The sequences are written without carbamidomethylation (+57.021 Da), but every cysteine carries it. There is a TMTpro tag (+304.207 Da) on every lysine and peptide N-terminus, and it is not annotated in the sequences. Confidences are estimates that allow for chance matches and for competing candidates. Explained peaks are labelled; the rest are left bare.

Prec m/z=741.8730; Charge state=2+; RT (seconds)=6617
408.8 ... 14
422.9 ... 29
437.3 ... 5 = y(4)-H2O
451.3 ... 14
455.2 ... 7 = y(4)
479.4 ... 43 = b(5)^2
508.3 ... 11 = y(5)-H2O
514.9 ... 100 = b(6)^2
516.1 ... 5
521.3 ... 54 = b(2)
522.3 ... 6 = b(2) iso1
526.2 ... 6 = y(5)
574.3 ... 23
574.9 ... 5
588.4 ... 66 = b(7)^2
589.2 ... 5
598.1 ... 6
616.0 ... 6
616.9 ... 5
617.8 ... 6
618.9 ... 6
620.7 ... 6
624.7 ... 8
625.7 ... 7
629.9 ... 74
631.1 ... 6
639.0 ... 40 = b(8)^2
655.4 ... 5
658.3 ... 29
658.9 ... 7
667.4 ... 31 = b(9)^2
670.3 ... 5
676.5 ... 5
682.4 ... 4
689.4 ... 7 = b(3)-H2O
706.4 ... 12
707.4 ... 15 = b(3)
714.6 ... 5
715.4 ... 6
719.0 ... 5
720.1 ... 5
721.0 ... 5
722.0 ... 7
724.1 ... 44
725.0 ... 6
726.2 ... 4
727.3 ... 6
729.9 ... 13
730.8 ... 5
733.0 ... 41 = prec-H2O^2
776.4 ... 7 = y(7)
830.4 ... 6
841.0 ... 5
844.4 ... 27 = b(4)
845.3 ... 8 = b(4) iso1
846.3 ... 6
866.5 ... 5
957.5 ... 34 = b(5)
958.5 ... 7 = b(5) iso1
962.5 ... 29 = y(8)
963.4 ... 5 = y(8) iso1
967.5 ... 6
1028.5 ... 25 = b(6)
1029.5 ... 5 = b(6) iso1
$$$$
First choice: TDWHLAFTGM [confident, 99%]
Modified residues: only the fixed ones | Elemental formula: C62[13C]7H100N14[15N]2O18S | Monoisotopic mass: 1481.7298 Da | Mass error: +1.1 ppm | Peptide ends: one end was not made by the enzyme

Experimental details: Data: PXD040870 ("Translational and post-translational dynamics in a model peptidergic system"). The biological material was derived from Rattus norvegicus. Proteome and phosphoproteome of rat supraoptic nucleus (neuronal cell bodies) and neurointermediate lobe (axonal terminals) were compared between control rats and rats water-deprived for 48 hours. Samples were TMTpro 16-plex labelled, pooled and fractionated by high pH reversed-phase chromatography before LC-MS/MS. Experimental condition: strain: Sprague Dawley; material: supraoptic nucleus (neuronal cell bodies); group: treatments mixed within TMT plex: control and 48 h water deprivation; fraction: 13. Digestion was done with trypsin. MS2 spectra: CID, acquired on Orbitrap Fusion Lumos. Low-resolution MS/MS; allow 0.5 m/z on fragment masses.